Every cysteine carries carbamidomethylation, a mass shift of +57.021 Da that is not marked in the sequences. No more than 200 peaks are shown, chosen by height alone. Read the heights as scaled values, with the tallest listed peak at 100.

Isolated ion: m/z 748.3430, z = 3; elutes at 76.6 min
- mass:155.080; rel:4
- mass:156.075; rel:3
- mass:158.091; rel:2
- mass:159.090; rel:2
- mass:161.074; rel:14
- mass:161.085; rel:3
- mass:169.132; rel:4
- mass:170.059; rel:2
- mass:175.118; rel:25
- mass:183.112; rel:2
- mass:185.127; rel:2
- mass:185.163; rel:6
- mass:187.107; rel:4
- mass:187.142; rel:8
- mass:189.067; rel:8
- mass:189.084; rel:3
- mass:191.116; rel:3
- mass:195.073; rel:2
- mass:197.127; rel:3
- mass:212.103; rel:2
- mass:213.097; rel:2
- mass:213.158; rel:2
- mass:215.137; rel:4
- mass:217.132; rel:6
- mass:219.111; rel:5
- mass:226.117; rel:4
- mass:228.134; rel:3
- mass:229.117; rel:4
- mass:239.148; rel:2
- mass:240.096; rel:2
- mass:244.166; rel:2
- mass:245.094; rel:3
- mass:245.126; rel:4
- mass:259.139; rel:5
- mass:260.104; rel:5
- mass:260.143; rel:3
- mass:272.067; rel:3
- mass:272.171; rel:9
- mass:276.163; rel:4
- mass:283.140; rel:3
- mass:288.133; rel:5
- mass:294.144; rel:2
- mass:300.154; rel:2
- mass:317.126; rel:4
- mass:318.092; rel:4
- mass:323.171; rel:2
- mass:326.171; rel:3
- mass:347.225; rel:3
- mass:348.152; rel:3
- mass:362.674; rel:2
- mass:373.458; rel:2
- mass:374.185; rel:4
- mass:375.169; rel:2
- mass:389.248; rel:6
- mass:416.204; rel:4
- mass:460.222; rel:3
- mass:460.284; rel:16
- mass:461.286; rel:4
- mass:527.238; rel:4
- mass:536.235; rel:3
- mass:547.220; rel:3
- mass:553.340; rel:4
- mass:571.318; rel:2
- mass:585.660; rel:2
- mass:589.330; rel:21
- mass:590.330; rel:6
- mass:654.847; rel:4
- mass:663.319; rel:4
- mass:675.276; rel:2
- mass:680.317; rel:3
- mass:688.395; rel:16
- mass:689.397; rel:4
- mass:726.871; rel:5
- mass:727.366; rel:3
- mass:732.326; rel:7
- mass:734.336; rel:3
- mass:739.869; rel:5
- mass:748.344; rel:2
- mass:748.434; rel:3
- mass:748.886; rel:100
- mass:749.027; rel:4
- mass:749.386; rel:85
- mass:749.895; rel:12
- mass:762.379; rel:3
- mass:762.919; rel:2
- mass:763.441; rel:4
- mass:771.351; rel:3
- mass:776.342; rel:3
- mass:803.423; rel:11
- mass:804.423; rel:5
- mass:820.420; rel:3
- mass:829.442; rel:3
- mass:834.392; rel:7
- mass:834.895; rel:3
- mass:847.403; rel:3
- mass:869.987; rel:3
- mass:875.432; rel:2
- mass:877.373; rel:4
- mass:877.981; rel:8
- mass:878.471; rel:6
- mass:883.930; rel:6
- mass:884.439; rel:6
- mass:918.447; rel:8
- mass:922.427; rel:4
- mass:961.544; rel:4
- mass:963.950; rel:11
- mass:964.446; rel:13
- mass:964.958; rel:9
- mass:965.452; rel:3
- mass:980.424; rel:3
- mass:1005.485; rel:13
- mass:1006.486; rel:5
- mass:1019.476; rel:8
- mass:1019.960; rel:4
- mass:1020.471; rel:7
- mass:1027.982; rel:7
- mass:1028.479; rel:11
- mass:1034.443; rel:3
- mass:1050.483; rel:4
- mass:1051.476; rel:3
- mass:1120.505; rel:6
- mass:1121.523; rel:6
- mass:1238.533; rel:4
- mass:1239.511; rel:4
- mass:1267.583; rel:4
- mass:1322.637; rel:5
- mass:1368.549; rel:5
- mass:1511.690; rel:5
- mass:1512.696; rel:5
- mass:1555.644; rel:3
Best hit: GMQCVRPFFDSDDVEAITR, probability 0.99
Mods: only the fixed ones
Molecular formula: C95H147N27O32S2
Precursor mass error: -3.3 ppm
Share of listed intensity explained: 41%
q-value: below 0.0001
Source protein: Putative RNA-metabolising metallo-beta-lactamase (NITMOv2_0242, A0A0K2G6T0)
Protein positions: 118-136
Protein's organism: Nitrospira moscoviensis
Neutral mass: 2242.007 Da
Residues whose order the peaks leave open: G1-M2, P7-F8
Peak labels:
  175.12 y1
  276.16 y2
  389.25 y3
  460.28 y4
  589.33 y5
  688.40 y6
  803.42 y7
  918.45 y8
  1005.49 y9
  1120.51 y10
  1267.58 y11
  1511.69 y13
  834.39 y14 2+
  883.93 y15 2+
  963.95 y16 2+
  1027.98 y17 2+
  189.07 b2
  317.13 b3
  732.33 b6
  1238.53 b10
  1555.64 b13
  158.09 y1-NH3
  259.14 y2-NH3
  571.32 y5-H2O
  875.43 y15-NH3 2+
  1019.48 y17-NH3 2+
  161.07 a2
  748.34 parent 3+
  185.13 int AI
  187.14 int IT-CO
  197.13 int IT-H2O
  215.14 int IT
  217.13 int PF-CO
  229.12 int VE
  245.13 int PF
  260.10 int MQ
  300.15 int VEA
  318.09 int DSD
  416.20 int CVR
  461.29 y4 iso1
  590.33 y5 iso1
  689.40 y6 iso1
  804.42 y7 iso1
  834.90 y14 2+ iso1
  884.44 y15 2+ iso1
  964.45 y16 2+ iso1
  1006.49 y9 iso1
  1028.48 y17 2+ iso1
  1512.70 y13 iso1

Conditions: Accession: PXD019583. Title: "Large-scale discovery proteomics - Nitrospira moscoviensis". The biological source of the sample is Nitrospira moscoviensis. The sample: run type: fraction series; strain: M-1; genome: NZ_CP011801.1; material: cells; medium: NOB mineral salts medium with nitrite; setting: membrane bioreactor, steady state; extract: soluble protein fraction, high pH reversed-phase fractionated; fraction: high pH fraction 6. The digestion used trypsin. The data come from Q Exactive.